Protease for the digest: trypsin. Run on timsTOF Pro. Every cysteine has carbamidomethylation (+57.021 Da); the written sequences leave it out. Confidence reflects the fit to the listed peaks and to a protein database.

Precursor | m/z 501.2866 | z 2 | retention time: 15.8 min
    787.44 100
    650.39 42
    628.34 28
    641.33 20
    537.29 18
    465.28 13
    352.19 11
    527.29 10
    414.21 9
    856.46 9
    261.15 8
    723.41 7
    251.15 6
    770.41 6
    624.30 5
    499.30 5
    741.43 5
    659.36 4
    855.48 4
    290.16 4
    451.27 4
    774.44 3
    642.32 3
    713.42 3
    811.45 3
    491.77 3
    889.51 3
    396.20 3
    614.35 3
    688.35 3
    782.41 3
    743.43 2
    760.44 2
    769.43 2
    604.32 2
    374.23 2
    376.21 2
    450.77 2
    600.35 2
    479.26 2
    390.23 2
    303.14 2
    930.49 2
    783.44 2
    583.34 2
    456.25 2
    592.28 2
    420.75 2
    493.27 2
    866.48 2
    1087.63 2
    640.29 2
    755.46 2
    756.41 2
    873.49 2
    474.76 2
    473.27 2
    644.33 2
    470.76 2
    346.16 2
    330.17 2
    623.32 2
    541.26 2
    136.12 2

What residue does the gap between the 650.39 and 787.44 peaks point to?
The match is histidine (H): gap 137.05, residue mass 137.06.

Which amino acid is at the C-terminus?
Lysine (K).

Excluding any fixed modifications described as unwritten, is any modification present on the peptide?
The answer is no.

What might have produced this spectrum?
1. TIHLYINK (confidence 0.99)

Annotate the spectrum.
251.15	int(IH)
261.15	y2
352.19	b3
374.23	y3
414.21	int(HLY)
450.77	y7^2
465.28	b4
527.29	int(IHLY)
537.29	y4
628.34	b5
650.39	y5
723.41	b6-H2O
741.43	b6
770.41	y6-NH3
787.44	y6
855.48	b7

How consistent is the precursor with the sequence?
Error in ppm: -11.9 (calculated m/z 501.2926).

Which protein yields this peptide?
DUF1000-domain-containing protein (PDIGIT_LOCUS14650, A0A9W4UR37), residues 244 to 251.

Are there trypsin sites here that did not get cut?
No missed cleavages.

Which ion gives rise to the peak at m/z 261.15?
Peak m/z 261.15 -> y2: the last 2 residues (NK), charge 1+.